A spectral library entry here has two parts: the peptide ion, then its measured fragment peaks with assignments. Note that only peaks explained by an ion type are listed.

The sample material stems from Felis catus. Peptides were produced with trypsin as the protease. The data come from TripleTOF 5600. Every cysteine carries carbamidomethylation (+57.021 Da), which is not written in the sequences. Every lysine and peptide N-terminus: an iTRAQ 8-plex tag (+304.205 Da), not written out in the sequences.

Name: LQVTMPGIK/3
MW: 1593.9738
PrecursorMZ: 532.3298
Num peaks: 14
104.054 12 imm(M)
305.210 60 intact tag
359.741 11 y(4)^2+
390.298 17 a(1)
418.301 60 b(1)
451.313 86 y(1)
518.352 10 a(2)
546.356 100 b(2)
546.393 9 y(2)-H2O
621.417 23 y(3)
645.424 29 b(3)
718.474 38 y(4)
728.451 30 b(4)-H2O
746.481 12 b(4)
Probability correct: 0.99

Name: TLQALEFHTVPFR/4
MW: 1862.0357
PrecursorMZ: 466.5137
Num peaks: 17
110.071 84 imm(H)
175.118 58 y(1)
305.164 22 y(2)-NH3
378.273 14 a(1)
396.165 22 internal EFH-H2O
402.215 65 y(3)-NH3
406.263 58 b(1)
414.176 19 internal EFH
419.237 89 y(3)
501.327 22 b(2)-H2O
518.308 41 y(4)
519.351 29 b(2)
619.357 100 y(5)
738.403 25 y(6)-H2O
756.415 13 y(6)
903.492 14 y(7)
1145.589 14 y(9)
Probability correct: 0.99

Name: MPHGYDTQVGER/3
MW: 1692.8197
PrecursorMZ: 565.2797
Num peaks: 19
110.072 69 imm(H)
112.088 19 imm(R-NH3)
158.089 28 y(1)-NH3
175.121 25 y(1)
305.216 28 intact tag
344.152 26 y(3)-NH3
361.186 19 y(3)
364.197 19 b(4)^2+
408.257 26 a(1)
436.262 100 b(1)
460.256 25 y(4)
533.301 24 b(2)
571.281 17 y(5)-NH3
588.310 17 y(5)
689.351 44 y(6)
804.382 41 y(7)
967.442 22 y(8)
1024.476 61 y(9)
1143.528 14 y(10)-H2O
Probability correct: 0.99

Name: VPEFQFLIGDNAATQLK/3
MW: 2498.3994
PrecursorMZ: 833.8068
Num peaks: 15
305.209 49 intact tag
376.287 22 a(1)
404.272 100 b(1)
451.313 54 y(1)
502.224 29 internal PEFQ
630.367 31 b(3)
649.294 19 internal PEFQF
777.436 27 b(4)
793.488 24 y(4)
905.502 44 b(5)
917.561 12 y(6)-H2O
935.584 12 y(6)
1052.570 31 b(6)
1165.670 16 b(7)
1221.657 12 y(9)
Probability correct: 0.99

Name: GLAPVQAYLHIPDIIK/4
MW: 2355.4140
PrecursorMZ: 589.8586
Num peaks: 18
110.073 70 imm(H)
136.075 29 imm(Y)
305.211 21 intact tag
362.231 56 b(1)
396.223 21 internal APVQ
414.209 15 internal YLH
447.319 33 a(2)
451.321 58 y(1)
475.314 100 b(2)
518.360 23 a(3)
546.347 90 b(3)
564.391 14 y(2)
742.478 32 b(5)
889.566 43 y(5)
941.563 25 b(7)
1002.665 11 y(6)
1104.643 17 b(8)
1217.704 14 b(9)
Probability correct: 0.99